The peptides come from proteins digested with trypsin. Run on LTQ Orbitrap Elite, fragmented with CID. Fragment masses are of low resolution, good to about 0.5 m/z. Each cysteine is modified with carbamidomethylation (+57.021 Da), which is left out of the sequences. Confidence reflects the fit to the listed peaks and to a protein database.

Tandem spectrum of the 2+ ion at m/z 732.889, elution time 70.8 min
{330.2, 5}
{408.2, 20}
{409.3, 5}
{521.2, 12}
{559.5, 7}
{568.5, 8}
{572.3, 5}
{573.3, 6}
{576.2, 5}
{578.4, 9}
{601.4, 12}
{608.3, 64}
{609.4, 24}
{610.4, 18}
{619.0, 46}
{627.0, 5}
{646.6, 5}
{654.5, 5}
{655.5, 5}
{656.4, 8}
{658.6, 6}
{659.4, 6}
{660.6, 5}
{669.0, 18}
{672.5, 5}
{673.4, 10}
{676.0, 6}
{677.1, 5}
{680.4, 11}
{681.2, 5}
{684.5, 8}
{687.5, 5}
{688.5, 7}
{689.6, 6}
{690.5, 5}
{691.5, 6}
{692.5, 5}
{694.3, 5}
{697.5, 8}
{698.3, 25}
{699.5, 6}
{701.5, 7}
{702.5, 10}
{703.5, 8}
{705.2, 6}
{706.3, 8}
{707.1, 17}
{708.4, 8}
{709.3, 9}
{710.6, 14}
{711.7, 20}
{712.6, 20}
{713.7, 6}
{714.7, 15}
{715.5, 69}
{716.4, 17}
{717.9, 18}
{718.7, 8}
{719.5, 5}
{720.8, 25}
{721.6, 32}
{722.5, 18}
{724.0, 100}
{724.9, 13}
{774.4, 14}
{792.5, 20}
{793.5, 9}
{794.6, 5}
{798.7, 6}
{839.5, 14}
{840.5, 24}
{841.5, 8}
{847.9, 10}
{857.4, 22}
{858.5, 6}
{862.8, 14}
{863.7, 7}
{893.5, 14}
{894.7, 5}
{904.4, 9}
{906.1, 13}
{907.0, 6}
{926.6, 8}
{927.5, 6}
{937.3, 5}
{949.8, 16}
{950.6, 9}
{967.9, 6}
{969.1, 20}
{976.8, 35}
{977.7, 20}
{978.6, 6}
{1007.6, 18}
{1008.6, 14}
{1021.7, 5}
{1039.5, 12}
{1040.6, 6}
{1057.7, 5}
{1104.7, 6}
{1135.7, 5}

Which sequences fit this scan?
DLTQNTAISINFK, probability 99%

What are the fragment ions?
b3 330.2, y3 408.2, y3 iso1 409.3, y4 521.2, y10++ 568.5, b5 572.3, y5 608.3, y5 iso1 609.4, y11++ 619.0, b6-NH3 656.4, b6 673.4, y6 721.6, y6 iso1 722.5, prec-H2O++ 724.0, y7 792.5, y7 iso1 793.5, b8-H2O 839.5, b8-NH3 840.5, b8-NH3 iso1 841.5, b8 857.4, b8 iso1 858.5, y8 893.5, y8 iso1 894.7, y9 1007.6, y9 iso1 1008.6, b10-H2O 1039.5, b10 1057.7, y10 1135.7

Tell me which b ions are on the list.
b3, b5, b6, b8 and b10.

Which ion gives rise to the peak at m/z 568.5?
At m/z 568.5 the ion is y10++, which denotes the last 10 residues (QNTAISINFK), charge 2+.

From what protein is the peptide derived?
5'-3' exoribonuclease (Xrn2, A6K799), residues 744 to 756 (other genes whose proteins hold it: 1).

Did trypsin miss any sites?
None.